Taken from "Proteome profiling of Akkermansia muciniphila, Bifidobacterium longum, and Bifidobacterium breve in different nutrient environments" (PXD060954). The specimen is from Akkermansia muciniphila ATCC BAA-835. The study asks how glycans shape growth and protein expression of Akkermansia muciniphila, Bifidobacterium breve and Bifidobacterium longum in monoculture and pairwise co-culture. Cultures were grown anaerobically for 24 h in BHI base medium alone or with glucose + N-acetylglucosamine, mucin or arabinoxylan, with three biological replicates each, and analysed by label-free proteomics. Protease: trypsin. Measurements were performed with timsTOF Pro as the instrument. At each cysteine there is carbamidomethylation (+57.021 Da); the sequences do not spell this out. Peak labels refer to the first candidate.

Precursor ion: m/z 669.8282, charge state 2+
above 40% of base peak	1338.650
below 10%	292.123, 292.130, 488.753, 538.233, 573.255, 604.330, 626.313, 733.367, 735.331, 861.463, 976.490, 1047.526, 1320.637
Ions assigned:
b3: 292.13
y9(2+): 488.75
b11-18(2+): 538.23
y6: 604.33
y12(2+): 626.31
y7: 733.37
b7: 735.33
y8: 861.46
y9: 976.49
y10: 1047.53
prec: 1338.65
First choice: SGFADKEEAGTVK
Posterior probability: 99%
Mods: none; Monoisotopic mass: 1337.6463 Da; Bonds covered: 6 of 12; Protein match: Serine/threonine protein kinase (Amuc_0078, B2ULD4); Location: 401-413; Precursor neutral mass: 1337.642 Da